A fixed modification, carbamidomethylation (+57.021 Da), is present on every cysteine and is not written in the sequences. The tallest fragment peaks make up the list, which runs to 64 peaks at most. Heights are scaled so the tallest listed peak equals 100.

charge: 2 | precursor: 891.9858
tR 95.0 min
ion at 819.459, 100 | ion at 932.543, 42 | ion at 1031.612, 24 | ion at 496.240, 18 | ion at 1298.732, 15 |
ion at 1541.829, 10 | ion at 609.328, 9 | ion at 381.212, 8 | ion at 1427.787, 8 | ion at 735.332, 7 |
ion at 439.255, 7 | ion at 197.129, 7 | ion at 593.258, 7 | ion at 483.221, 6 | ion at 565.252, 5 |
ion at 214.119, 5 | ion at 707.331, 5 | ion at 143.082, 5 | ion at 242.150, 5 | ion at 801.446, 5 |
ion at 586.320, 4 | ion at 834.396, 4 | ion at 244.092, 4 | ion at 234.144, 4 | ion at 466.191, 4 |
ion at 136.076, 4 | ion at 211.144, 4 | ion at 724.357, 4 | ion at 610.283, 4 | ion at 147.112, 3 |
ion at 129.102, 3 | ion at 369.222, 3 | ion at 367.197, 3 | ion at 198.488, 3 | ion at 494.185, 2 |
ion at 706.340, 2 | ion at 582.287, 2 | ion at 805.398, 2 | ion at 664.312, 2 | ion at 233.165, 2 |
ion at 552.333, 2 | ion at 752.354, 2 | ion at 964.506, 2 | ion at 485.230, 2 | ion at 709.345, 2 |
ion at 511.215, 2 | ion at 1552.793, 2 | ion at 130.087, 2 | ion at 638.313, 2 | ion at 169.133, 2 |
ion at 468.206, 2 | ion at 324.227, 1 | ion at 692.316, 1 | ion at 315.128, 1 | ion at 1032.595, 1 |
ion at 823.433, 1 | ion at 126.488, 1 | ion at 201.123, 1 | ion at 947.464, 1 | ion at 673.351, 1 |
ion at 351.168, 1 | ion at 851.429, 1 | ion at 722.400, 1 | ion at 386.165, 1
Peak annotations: 129.102 y1-H2O | 130.087 y1-NH3 | 143.082 b2 | 147.112 y1 | 211.144 IP internal | 214.119 VN internal | 234.144 y2 | 242.150 b3 | 244.092 NE internal | 324.227 IPL internal | 367.197 D(-h2o)GLV internal | 381.212 y3 | 439.255 PLID internal | 468.206 b5-NH3 | 485.230 b5 | 496.240 y4 | 586.320 PLIDF internal | 609.328 y5 | 673.351 PLIDFS internal | 722.400 y6 | 724.357 a8 | 735.332 b8-NH3 | 752.354 b8 | 801.446 y7-H2O | 819.459 y7 | 823.433 a9 | 834.396 b9-NH3 | 851.429 b9 | 932.543 y8 | 964.506 b10 | 1031.612 y9 | 1298.732 y12 | 1427.787 y13 | 1541.829 y14
Call: AAVNED(-h2o)GLVIPLIDFSK - very likely, 85%
Molecular formula: C82H131N19O25; Precursor mass error: +0.4 ppm; Explained intensity: 80%; Cleavages seen: 13 of 16; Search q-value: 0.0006; Protein match: Fe2OG dioxygenase domain-containing protein (SMACR_02180, A0A8S8ZYS7); Residues: 4-20

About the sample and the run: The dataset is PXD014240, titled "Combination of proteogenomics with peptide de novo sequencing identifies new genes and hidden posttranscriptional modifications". Source species: Sordaria macrospora. enzyme=trypsin.